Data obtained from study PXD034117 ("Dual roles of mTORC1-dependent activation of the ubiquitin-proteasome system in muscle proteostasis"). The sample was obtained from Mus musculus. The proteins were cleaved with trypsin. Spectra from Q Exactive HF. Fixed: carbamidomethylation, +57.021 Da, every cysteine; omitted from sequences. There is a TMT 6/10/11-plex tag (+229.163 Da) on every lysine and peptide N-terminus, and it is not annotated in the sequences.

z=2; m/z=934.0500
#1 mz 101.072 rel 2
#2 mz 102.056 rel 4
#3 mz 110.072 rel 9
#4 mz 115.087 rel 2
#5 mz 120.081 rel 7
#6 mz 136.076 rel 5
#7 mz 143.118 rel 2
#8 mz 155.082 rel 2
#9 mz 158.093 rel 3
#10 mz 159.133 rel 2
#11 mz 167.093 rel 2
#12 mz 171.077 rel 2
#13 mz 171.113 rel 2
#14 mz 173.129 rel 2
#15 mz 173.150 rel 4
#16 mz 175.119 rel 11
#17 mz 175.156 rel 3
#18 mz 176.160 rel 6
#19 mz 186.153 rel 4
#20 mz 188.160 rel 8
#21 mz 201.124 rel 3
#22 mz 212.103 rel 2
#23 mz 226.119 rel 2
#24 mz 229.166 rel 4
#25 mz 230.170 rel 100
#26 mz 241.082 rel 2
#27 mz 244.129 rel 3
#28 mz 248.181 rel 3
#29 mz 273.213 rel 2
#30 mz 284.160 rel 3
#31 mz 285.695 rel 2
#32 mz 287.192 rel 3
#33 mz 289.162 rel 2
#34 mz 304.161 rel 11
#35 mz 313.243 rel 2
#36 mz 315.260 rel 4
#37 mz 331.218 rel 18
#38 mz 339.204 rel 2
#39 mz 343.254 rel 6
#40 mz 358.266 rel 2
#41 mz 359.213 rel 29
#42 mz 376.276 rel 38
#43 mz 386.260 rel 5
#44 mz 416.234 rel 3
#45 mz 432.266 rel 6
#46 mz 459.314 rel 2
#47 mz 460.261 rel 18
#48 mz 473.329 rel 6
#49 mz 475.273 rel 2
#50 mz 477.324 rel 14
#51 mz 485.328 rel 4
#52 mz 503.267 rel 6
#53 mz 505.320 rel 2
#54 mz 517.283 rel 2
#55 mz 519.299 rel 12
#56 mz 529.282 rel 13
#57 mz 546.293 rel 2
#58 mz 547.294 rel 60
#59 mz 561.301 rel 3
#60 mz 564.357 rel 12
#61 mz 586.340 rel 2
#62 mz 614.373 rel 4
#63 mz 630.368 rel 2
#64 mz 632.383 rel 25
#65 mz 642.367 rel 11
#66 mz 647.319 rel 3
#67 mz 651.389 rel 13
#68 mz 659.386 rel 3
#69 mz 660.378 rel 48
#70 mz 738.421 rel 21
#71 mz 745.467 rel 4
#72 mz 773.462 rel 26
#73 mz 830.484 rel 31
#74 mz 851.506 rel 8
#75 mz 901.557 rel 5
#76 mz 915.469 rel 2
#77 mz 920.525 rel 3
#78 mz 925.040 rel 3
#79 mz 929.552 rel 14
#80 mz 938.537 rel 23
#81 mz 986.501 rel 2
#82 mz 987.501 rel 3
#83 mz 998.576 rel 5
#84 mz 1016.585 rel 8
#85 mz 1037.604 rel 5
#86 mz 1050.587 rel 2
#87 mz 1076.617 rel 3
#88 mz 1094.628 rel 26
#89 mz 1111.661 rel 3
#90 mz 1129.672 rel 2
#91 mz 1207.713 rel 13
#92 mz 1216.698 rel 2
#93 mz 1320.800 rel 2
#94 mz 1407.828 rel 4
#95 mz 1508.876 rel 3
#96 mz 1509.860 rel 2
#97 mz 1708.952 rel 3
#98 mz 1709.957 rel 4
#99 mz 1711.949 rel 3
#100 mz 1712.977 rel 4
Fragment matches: y1 +K at 376.276; y2 +T at 477.324; y3 +S at 564.357; y4 +S at 651.389; y5 +S at 738.421; y6 +L at 851.506; y7 +S at 938.537; y8 +V at 1037.604; y9 +G at 1094.628; y10 +I at 1207.713; y11 +I at 1320.800; y12 +S at 1407.828; y13 +T at 1508.876; b1 +E at 359.213; b2 +T at 460.261; b3 +S at 547.294; b4 +I at 660.378; b5 +I at 773.462; b6 +G at 830.484; b7 +V at 929.552; b8 +S at 1016.585; b9 +L at 1129.672; b10 +S at 1216.698; y1-H2O at 358.266; y2-H2O at 459.314; y7-H2O at 920.525; y9-H2O at 1076.617; b3-H2O at 529.282; b4-H2O at 642.367; b8-H2O at 998.576; b9-H2O at 1111.661; a1 at 331.218; a2 at 432.266; a4 at 632.383; a5 at 745.467; a7 at 901.557; precursor-H2O++ at 925.040; internal IG-CO at 143.118; internal IG at 171.113; internal SI-CO at 173.129; internal SI at 201.124; internal GVS-H2O at 226.119; internal GVS at 244.129; imm(E) at 102.056; whole tag at 230.170
Proposed peptides: {"ETSIIGVSLSSSTK": 0.99}
Calculated mass: 1866.0716 Da | Intensity explained: 76% | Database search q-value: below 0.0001 | Protein: Quinone oxidoreductase (Cryz, P47199) | Precursor neutral mass: 1866.085 Da